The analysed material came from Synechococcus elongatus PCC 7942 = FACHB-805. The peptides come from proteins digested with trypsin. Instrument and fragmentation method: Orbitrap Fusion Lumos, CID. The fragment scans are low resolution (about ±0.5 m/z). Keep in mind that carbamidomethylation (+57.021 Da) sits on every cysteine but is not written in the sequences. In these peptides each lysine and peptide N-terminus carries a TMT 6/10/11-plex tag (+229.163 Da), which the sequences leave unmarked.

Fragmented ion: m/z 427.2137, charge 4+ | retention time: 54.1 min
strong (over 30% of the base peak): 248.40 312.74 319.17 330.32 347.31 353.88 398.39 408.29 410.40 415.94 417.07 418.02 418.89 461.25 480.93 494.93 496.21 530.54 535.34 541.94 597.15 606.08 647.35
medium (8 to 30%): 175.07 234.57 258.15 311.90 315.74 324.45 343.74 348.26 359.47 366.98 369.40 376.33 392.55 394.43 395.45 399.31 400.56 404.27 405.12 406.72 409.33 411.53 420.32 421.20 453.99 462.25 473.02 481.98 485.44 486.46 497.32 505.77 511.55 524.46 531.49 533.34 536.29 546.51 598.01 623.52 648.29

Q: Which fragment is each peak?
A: 175.07 -> y1 | 347.31 -> y3 | 461.25 -> y4 | 647.35 -> y5 | 485.44 -> y8^2+ | 541.94 -> y9^2+ | 606.08 -> y10^2+ | 496.21 -> b2 | 312.74 -> b3^2+ | 369.40 -> b4^2+ | 494.93 -> b6^2+ | 530.54 -> b7^2+ | 623.52 -> b8^2+ | 462.25 -> y4 iso1 | 497.32 -> b2 iso1 | 648.29 -> y5 iso1

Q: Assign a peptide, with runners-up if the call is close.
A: {"EHQLNHAWNGDR": "very strong, 99%"}